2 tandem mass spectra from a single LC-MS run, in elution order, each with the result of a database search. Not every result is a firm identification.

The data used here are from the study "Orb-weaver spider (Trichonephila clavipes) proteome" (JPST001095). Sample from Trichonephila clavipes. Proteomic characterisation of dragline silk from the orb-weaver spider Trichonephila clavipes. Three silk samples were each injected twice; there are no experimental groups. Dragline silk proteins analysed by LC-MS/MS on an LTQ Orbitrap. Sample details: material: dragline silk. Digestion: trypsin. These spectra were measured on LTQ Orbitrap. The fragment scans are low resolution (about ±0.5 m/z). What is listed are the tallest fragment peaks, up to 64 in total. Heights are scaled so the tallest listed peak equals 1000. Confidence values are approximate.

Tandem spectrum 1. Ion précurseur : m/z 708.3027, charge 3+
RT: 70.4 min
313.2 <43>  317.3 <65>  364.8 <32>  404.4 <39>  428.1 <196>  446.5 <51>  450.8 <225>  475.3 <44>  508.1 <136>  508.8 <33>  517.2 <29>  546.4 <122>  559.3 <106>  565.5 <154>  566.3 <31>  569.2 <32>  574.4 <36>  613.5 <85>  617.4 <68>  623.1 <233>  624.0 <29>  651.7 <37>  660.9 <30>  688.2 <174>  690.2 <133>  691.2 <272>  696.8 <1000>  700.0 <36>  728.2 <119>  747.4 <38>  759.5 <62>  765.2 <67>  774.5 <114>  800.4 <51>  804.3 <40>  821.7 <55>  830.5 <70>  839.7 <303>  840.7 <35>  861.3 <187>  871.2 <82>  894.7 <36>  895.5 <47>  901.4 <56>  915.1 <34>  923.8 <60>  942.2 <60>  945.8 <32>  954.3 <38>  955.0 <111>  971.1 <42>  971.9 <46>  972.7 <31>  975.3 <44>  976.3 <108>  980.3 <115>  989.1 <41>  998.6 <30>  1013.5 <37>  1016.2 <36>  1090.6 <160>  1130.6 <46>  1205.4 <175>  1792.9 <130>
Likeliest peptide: QSDDGKDGN[+0.9840]DDNGNMLEGLK, probability 0.75 / QSDDGKDGNDDN[+0.9840]GNMLEGLK, probability 0.15
Too few site-determining ions to place the modification firmly.
Organism: Trichonephila clavipes
What each peak is for the leading candidate:
313.2 <43>(?)  317.3 <65>(y3)  364.8 <32>(?)  404.4 <39>(?)  428.1 <196>(b4-H2O or y4-H2O)  446.5 <51>(?)  450.8 <225>(b9-H2O^2)  475.3 <44>(?)  508.1 <136>(b10-H2O^2)  508.8 <33>(?)  517.2 <29>(b10^2)  546.4 <122>(?)  559.3 <106>(y5)  565.5 <154>(b11-H2O^2)  566.3 <31>(?)  569.2 <32>(?)  574.4 <36>(?)  613.5 <85>(?)  617.4 <68>(?)  623.1 <233>(b12-H2O^2 or b12-NH3^2)  624.0 <29>(?)  651.7 <37>(?)  660.9 <30>(y12^2)  688.2 <174>(?)  690.2 <133>(y6)  691.2 <272>(?)  696.8 <1000>(?)  700.0 <36>(?)  728.2 <119>(b7-H2O)  747.4 <38>(?)  759.5 <62>(?)  765.2 <67>(?)  774.5 <114>(?)  800.4 <51>(?)  804.3 <40>(y7)  821.7 <55>(?)  830.5 <70>(?)  839.7 <303>(y16^2 or b16^2)  840.7 <35>(?)  861.3 <187>(y8)  871.2 <82>(?)  894.7 <36>(b17-H2O^2)  895.5 <47>(?)  901.4 <56>(?)  915.1 <34>(?)  923.8 <60>(?)  942.2 <60>(?)  945.8 <32>(?)  954.3 <38>(y18^2)  955.0 <111>(?)  971.1 <42>(?)  971.9 <46>(?)  972.7 <31>(?)  975.3 <44>(y9)  976.3 <108>(?)  980.3 <115>(b19-NH3^2 or b19-H2O^2)  989.1 <41>(?)  998.6 <30>(?)  1013.5 <37>(?)  1016.2 <36>(?)  1090.6 <160>(y10)  1130.6 <46>(?)  1205.4 <175>(y11)  1792.9 <130>(y17)

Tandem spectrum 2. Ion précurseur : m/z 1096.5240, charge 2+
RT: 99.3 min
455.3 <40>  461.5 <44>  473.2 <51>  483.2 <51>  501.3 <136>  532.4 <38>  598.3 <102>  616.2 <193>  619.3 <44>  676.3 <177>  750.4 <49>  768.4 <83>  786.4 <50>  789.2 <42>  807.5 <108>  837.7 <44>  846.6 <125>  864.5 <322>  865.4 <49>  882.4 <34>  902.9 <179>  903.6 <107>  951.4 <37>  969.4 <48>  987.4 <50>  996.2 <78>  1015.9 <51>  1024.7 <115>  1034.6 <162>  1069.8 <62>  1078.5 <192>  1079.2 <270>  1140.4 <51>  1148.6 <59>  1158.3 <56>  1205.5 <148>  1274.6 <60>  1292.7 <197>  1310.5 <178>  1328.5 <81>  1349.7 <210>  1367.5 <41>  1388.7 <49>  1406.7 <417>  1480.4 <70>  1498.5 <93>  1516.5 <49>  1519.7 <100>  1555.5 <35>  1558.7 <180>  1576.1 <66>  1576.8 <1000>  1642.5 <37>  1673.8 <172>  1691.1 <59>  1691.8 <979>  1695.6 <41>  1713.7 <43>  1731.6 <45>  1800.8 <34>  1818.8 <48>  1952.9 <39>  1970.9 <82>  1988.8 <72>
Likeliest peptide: GSGWLN[+0.9840]GLGGSGNGLGMGSASGLGK, probability 0.99
Organism: Trichonephila clavipes
Order not shown by the fragments: G1-S2, G14-L15, G22-L23, G24-K25
What each peak is:
455.3 <40>(?)  461.5 <44>(y5)  473.2 <51>(a5)  483.2 <51>(b5-H2O)  501.3 <136>(b5)  532.4 <38>(y6)  598.3 <102>(b6-H2O)  616.2 <193>(b6)  619.3 <44>(y7)  676.3 <177>(y8)  750.4 <49>(?)  768.4 <83>(b8-H2O)  786.4 <50>(b8)  789.2 <42>(y19^2)  807.5 <108>(y9)  837.7 <44>(?)  846.6 <125>(y20^2)  864.5 <322>(y10)  865.4 <49>(y10 M+1)  882.4 <34>(b10-H2O)  902.9 <179>(y21^2)  903.6 <107>(?)  951.4 <37>(?)  969.4 <48>(b11-H2O)  987.4 <50>(b11)  996.2 <78>(y22^2)  1015.9 <51>(?)  1024.7 <115>(y23^2)  1034.6 <162>(y12)  1069.8 <62>(?)  1078.5 <192>(?)  1079.2 <270>(?)  1140.4 <51>(?)  1148.6 <59>(y13)  1158.3 <56>(?)  1205.5 <148>(y14)  1274.6 <60>(y15-H2O)  1292.7 <197>(y15)  1310.5 <178>(b15-H2O)  1328.5 <81>(?)  1349.7 <210>(y16)  1367.5 <41>(?)  1388.7 <49>(y17-H2O)  1406.7 <417>(y17)  1480.4 <70>(?)  1498.5 <93>(?)  1516.5 <49>(?)  1519.7 <100>(y18)  1555.5 <35>(?)  1558.7 <180>(y19-H2O)  1576.1 <66>(?)  1576.8 <1000>(y19)  1642.5 <37>(?)  1673.8 <172>(y20-H2O)  1691.1 <59>(?)  1691.8 <979>(y20)  1695.6 <41>(?)  1713.7 <43>(b20-H2O)  1731.6 <45>(?)  1800.8 <34>(b21-H2O)  1818.8 <48>(b21)  1952.9 <39>(?)  1970.9 <82>(b23-H2O)  1988.8 <72>(b23)